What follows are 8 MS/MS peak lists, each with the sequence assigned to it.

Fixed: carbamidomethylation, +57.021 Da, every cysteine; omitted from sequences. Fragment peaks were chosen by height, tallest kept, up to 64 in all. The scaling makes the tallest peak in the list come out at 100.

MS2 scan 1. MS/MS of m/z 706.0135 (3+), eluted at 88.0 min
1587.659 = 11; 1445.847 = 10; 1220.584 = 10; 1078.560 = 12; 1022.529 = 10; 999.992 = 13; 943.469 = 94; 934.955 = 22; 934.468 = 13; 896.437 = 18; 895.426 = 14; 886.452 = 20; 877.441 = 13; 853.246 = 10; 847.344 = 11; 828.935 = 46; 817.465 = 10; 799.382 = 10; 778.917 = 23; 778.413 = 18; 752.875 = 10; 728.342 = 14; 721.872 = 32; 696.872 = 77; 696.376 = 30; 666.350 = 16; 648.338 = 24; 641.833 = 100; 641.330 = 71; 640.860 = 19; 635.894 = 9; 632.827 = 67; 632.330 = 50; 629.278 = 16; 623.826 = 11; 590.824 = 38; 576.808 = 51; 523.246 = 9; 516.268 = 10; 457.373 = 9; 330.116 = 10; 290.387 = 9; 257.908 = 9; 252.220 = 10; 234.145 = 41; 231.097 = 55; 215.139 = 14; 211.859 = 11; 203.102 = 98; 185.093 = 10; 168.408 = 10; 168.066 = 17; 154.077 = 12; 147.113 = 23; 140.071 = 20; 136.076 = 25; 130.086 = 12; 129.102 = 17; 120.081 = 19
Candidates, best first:
- TENDTLFDARSSILTSMSK: 0.99
Precursor mass error: +1.5 ppm
Matched intensity: 42%
Bonds covered: 10 of 18
Protein: Uncharacterized protein LOC113503913 isoform X1 (LOC113503913, A0A7E5WM65)
Observed mass: 2115.019 Da
Residues the ladder does not order: T1-E2, A9-I13, L14-M17
Fragment assignments: a2 = 203.102, y17 2+ = 943.469, b2 = 231.097, y15 2+ = 828.935, y2 = 234.145, y11 2+ = 590.824, y13 2+ = 721.872, y12 2+ = 648.338, y1 = 147.113, y14 2+ M+1 = 778.917, y17-NH3 2+ = 934.955, y16 2+ = 886.452, imm F = 120.081, y14 2+ = 778.413, y1-H2O = 129.102, y6 = 666.350, y17-H2O 2+ = 934.468, y16-H2O 2+ = 877.441, y1-NH3 = 130.086

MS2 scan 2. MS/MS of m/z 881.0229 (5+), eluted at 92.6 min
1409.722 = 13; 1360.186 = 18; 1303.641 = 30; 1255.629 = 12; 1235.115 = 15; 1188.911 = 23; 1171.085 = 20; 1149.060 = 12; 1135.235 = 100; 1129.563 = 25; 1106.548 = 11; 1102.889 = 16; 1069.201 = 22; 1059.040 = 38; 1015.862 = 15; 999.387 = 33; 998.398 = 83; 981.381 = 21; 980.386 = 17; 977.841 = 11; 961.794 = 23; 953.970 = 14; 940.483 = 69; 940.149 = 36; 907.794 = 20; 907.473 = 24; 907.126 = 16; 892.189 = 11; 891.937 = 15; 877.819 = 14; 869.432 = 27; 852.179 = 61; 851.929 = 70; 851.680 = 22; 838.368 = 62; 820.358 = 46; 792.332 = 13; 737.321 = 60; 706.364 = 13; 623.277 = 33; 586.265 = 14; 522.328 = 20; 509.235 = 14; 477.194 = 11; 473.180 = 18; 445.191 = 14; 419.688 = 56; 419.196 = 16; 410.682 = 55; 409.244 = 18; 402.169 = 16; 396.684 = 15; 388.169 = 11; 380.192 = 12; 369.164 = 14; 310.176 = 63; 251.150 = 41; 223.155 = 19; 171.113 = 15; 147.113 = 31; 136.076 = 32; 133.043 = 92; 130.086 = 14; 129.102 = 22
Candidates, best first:
- HLEENNTCPTCNIVIHQSHPLQYISFDRTMQDIVYK: 0.99
Precursor mass error: +0.1 ppm
Matched intensity: 74%
Bonds covered: 22 of 35
Protein: Polycomb group RING finger protein 3 (LOC113499716, A0A7E5W787)
Observed mass: 4400.078 Da
Residues the ladder does not order: H1-L2, S18-H19, P20-L21, Q22-D32
Fragment assignments: y28 3+ = 1135.235, imm C(cam) = 133.043, b8 = 998.398, y23 3+ M+1 = 940.483, y2 = 310.176, b7 = 838.368, b6 = 737.321, b7 2+ = 419.688, b7-H2O 2+ = 410.682, b7-H2O = 820.358, b2 = 251.150, y17 2+ = 1059.040, y23 3+ = 940.149, b5 = 623.277, imm Y = 136.076, y1 = 147.113, y21 2+ = 1303.641, y21 3+ = 869.432, y1-H2O = 129.102, y26 3+ = 1069.201, b8-NH3 = 981.381, y4 = 522.328, y19 2+ = 1171.085, a2 = 223.155, y3 = 409.244, y22 2+ = 1360.186, internal NTCP = 473.180, b8-H2O = 980.386, y22 3+ = 907.126, y27 3+ = 1102.889, y25 3+ = 1015.862, y20 2+ = 1235.115, y1-NH3 = 130.086, internal PTCNI = 586.265, y15 2+ = 953.970, b4 = 509.235, b6 2+ = 369.164, y23 2+ = 1409.722, y17 3+ = 706.364, b13 2+ = 792.332, b3 = 380.192, y24 3+ = 977.841

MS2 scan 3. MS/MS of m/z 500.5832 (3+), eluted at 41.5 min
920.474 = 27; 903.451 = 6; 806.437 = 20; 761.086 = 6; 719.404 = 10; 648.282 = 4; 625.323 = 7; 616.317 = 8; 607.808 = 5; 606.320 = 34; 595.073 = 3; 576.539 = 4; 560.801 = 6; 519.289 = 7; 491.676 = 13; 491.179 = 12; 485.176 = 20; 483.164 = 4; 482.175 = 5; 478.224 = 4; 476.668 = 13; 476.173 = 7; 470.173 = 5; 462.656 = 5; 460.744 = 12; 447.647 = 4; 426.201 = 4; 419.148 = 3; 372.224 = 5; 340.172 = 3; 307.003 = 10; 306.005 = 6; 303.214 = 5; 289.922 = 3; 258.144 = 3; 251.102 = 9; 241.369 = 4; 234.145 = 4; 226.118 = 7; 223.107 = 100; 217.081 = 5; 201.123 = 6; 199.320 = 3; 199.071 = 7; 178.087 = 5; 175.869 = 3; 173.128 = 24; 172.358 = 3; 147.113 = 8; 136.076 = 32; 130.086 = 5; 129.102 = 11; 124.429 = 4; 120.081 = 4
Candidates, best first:
- SYESINSLSSERK: 0.99
Precursor mass error: +0.9 ppm
Matched intensity: 65%
Bonds covered: 9 of 12
Protein: Active breakpoint cluster region-related protein (LOC113499010, A0A7E5W3B9)
Observed mass: 1498.728 Da
Residues the ladder does not order: S1-Y2, S4-I5, S10-E11
Fragment assignments: a2 = 223.107, y5 = 606.320, imm Y = 136.076, y8 = 920.474, internal SI-CO = 173.128, y7 = 806.437, y8 2+ = 460.744, y1-H2O = 129.102, y6 = 719.404, b2 = 251.102, y1 = 147.113, y11-H2O 2+ = 616.317, internal ES-H2O = 199.071, y4 = 519.289, y11 2+ = 625.323, y10 2+ = 560.801, y8-NH3 = 903.451, internal SI = 201.123, y2 = 303.214, y1-NH3 = 130.086, internal ES = 217.081

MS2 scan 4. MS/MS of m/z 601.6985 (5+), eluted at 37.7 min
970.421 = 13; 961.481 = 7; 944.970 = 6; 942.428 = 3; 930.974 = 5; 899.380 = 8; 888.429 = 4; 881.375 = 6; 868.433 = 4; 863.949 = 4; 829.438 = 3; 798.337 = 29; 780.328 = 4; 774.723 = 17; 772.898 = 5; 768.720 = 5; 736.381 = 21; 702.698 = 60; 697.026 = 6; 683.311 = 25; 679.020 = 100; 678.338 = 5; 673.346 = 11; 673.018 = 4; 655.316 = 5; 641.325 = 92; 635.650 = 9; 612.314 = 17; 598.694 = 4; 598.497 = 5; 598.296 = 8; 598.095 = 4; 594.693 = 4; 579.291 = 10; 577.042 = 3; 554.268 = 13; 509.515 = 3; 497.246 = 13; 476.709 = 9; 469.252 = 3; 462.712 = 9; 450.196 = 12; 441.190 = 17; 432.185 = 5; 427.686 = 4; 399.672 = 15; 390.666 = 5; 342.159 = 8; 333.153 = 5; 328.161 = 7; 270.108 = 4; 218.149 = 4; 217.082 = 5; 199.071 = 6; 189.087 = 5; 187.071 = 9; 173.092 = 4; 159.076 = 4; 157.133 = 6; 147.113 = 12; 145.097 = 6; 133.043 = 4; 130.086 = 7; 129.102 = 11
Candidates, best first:
- GPRGEGEDTALSVSHRPHRCTVLNCAK: 0.90
Precursor mass error: +1.5 ppm
Matched intensity: 85%
Bonds covered: 12 of 26
Protein: Metastasis-associated protein MTA3 (LOC113504993, A0A7E5WRR6)
Observed mass: 3003.456 Da
Residues the ladder does not order: G1-E5, S14-R16, P17-C25
Fragment assignments: y17 3+ = 679.020, y16 3+ = 641.325, y18 3+ = 702.698, b8 = 798.337, b7 = 683.311, y19 3+ = 736.381, y20 3+ = 774.723, b9-H2O 2+ = 441.190, y15 3+ = 612.314, b8 2+ = 399.672, b6 = 554.268, b10 = 970.421, b5 = 497.246, y1 = 147.113, b9 2+ = 450.196, y1-H2O = 129.102, y14 3+ = 579.291, b10-H2O 2+ = 476.709, internal GE = 187.071, b9 = 899.380, precursor-NH3 5+ = 598.296, b7 2+ = 342.159, y1-NH3 = 130.086, y16 2+ = 961.481, b9-H2O = 881.375, internal DT-H2O = 199.071, internal TA-CO = 145.097, precursor-NH3 5+ M+1 = 598.497, a7 = 655.316, y11 2+ = 678.338, b7-H2O 2+ = 333.153, internal DT-CO = 189.087, b8-H2O 2+ = 390.666, internal DT = 217.082, internal GE-CO = 159.076, y2 = 218.149, internal TA = 173.092, precursor-H2O 5+ = 598.095, imm C(cam) = 133.043, y14 2+ = 868.433, b8-H2O = 780.328, precursor-NH3 5+ M+2 = 598.694, a10 = 942.428, a5 = 469.252

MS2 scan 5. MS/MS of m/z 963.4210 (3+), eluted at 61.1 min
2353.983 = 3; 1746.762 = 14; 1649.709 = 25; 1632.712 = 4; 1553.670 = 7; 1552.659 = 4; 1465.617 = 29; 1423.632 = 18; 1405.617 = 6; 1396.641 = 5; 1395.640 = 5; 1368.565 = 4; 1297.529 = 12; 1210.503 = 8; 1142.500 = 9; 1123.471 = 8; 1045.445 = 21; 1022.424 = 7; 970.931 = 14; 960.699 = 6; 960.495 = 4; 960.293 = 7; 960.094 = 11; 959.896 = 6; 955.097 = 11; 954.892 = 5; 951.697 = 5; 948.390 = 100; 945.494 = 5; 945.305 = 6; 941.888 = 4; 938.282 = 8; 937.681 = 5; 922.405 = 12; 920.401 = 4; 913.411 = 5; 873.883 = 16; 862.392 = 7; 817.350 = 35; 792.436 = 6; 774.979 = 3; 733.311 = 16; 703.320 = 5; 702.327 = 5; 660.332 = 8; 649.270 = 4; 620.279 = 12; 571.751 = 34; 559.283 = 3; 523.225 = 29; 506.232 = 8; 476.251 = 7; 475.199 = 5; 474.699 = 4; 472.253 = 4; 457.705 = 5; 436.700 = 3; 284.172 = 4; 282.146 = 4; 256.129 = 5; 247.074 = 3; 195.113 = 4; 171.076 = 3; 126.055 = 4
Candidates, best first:
- DMADRLDMPPPPSPASSTCSDTSTSHK: 0.99
Precursor mass error: -0.4 ppm
Matched intensity: 81%
Bonds covered: 19 of 26
Protein: HECT-type E3 ubiquitin transferase (LOC113492745, A0A7E5VD20)
Observed mass: 2887.241 Da
Residues the ladder does not order: D1-M2, A3-L6, S20-D21, T24-S25, H26-K27
Fragment assignments: b8 = 948.390, b7 = 817.350, b10 2+ = 571.751, b9 2+ = 523.225, y14 = 1465.617, y16 = 1649.709, b9 = 1045.445, b13 = 1423.632, y17 2+ = 873.883, y14 2+ = 733.311, y19 2+ = 970.931, y17 = 1746.762, y12 = 1297.529, y18 2+ = 922.405, b11 2+ = 620.279, b10 = 1142.500, y10 = 1123.471, y6 = 660.332, y11 = 1210.503, y15 M+1 = 1553.670, y8 = 862.392, y9 = 1022.424, internal PPPPS = 476.251, b13-H2O = 1405.617, internal SPA = 256.129, b6 = 702.327, a13 M+1 = 1396.641, y18-H2O 2+ = 913.411, b8 2+ M+1 = 475.199, b13-H2O 2+ = 703.320, a13 = 1395.640, y13 = 1368.565, b8 2+ = 474.699, y4 = 472.253, y15 = 1552.659, internal PPS = 282.146, a8 = 920.401, y2 = 284.172, y12 2+ = 649.270, internal PP = 195.113, b2 = 247.074, y5 = 559.283

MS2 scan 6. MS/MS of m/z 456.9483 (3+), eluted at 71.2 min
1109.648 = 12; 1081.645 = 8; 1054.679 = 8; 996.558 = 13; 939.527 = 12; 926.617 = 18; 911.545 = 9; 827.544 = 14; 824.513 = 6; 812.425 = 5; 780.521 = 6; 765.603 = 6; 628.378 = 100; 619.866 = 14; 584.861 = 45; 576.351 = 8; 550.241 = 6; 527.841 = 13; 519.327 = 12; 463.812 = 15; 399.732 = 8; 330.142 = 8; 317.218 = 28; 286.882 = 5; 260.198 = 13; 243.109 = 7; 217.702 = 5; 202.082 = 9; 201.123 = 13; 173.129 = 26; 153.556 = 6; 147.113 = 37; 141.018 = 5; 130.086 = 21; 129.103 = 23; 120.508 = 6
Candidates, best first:
- LSNQVQRLIGLK: 0.99
Precursor mass error: -1.3 ppm
Matched intensity: 86%
Bonds covered: 9 of 11
Protein: Uncharacterized protein LOC113499219 isoform X1 (LOC113499219, A0A7E5W465)
Observed mass: 1367.823 Da
Residues the ladder does not order: Q6-L8
Fragment assignments: y11 2+ = 628.378, y10 2+ = 584.861, y1 = 147.113, y3 = 317.218, a2 = 173.129, y1-H2O = 129.103, y1-NH3 = 130.086, y8 = 926.617, y8 2+ = 463.812, y7 = 827.544, y11-NH3 2+ = 619.866, y9 2+ = 527.841, y2 = 260.198, b2 = 201.123, b10 = 1109.648, y9-NH3 2+ = 519.327, b8 = 939.527, internal SN = 202.082, a8 = 911.545, y10-NH3 2+ = 576.351, a10 = 1081.645, internal SNQ = 330.142, y9 = 1054.679, internal NQ = 243.109

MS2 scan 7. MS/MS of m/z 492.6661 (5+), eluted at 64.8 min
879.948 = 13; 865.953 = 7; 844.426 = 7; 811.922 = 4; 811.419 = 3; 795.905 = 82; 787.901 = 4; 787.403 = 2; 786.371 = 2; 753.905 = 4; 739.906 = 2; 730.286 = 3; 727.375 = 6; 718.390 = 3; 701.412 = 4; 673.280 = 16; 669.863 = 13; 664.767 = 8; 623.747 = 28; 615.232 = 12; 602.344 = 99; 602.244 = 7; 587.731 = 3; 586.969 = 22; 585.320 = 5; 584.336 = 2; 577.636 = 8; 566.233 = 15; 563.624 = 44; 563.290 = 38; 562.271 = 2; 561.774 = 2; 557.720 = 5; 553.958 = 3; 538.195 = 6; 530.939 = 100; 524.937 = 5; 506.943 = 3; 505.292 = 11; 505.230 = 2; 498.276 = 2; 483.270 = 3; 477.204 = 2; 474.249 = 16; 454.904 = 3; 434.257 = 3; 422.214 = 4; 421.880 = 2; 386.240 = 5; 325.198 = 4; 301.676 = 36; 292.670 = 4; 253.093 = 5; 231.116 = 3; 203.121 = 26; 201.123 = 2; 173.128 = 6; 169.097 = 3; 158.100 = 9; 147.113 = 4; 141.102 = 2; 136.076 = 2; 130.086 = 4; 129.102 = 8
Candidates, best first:
- HDYRYTGTLRVIDPAVPARMK: 0.99
Precursor mass error: +1.5 ppm
Matched intensity: 65%
Bonds covered: 10 of 20
Protein: Apolipoprotein D (LOC113503014, A0A7E5WIS6)
Observed mass: 2458.294 Da
Residues the ladder does not order: H1-D2, Y3-R10, I12-D13, R19-M20
Fragment assignments: b13 3+ = 530.939, y5 = 602.344, b13 2+ = 795.905, b14 3+ M+1 = 563.624, b14 3+ = 563.290, y5 2+ = 301.676, b15 3+ = 586.969, b15 2+ = 879.948, y4 = 505.292, y1-H2O = 129.102, b14 2+ = 844.426, b2 = 253.093, y5-NH3 = 585.320, internal PAR = 325.198, y6 = 701.412, y1 = 147.113, y1-NH3 = 130.086, b11 3+ = 454.904, internal PA = 169.097, y3 = 434.257, imm Y = 136.076, internal PA-CO = 141.102, b10 3+ = 421.880

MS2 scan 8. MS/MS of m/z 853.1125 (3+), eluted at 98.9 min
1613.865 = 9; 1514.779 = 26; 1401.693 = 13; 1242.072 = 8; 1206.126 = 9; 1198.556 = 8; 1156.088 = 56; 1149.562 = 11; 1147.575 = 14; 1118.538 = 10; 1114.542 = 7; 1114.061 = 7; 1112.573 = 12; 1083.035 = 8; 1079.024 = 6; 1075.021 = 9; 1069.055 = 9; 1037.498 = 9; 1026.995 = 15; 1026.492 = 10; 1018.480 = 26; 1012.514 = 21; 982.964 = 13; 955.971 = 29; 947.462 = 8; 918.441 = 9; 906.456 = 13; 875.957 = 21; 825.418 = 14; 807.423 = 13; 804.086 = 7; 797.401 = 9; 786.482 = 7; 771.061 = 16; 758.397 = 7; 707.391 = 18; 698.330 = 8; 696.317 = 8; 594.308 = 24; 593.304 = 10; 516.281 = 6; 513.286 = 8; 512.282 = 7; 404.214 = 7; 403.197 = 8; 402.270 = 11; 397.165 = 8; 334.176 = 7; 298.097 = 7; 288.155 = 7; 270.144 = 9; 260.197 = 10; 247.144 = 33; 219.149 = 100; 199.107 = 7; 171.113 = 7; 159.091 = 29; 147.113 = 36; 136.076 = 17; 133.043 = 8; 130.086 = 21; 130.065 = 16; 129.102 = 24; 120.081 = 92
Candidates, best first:
- FVSSLLCHVLNENEEIRDAALK: 0.90
Precursor mass error: +5.9 ppm
Matched intensity: 64%
Bonds covered: 14 of 21
Observed mass: 2556.316 Da
Residues the ladder does not order: N11-E15, I16-D18
Fragment assignments: a2 = 219.149, imm F = 120.081, y20 2+ = 1156.088, y1 = 147.113, b2 = 247.144, y16 2+ = 955.971, y13 = 1514.779, y1-H2O = 129.102, y1-NH3 = 130.086, y17 2+ = 1012.514, y15 2+ = 875.957, y20 3+ = 771.061, y20-NH3 2+ = 1147.575, y12 = 1401.693, y14 2+ = 807.423, y19 2+ = 1112.573, b20 2+ = 1149.562, y4 = 402.270, y2 = 260.197, internal SSL-H2O = 270.144, y18 2+ = 1069.055, internal CHV = 397.165, imm C(cam) = 133.043, y16-NH3 2+ = 947.462, b4-H2O = 403.197, internal CH = 298.097, y21 3+ = 804.086, b3 = 334.176, y7 = 786.482, internal SSL = 288.155, b5-H2O = 516.281

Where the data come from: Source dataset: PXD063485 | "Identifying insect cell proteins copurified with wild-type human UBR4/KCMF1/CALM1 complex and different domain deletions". Sample organism: Trichoplusia ni. Experimental condition: strain: High Five cells; material: purified recombinant human UBR4/KCMF1/CALM1 complex with copurified insect proteins; extract: HisTrap affinity and size-exclusion purification. For digestion, trypsin was used. Setup: Orbitrap Exploris 480, HCD.